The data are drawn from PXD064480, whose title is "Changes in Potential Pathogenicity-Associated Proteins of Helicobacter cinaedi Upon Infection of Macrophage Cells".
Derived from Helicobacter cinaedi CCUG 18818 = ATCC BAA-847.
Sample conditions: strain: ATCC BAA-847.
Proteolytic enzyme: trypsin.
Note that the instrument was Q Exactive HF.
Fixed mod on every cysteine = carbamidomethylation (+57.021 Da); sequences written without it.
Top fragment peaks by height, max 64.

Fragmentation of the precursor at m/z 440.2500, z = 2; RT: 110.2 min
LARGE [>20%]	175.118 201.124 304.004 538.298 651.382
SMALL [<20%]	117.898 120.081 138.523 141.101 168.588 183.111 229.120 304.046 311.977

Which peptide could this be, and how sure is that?
DLLSYLR
Assignment confidence: confident

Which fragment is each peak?
175.118 -> y1 | 538.298 -> y4 | 651.382 -> y5 | 229.120 -> b2 | 201.124 -> a2

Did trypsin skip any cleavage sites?
No.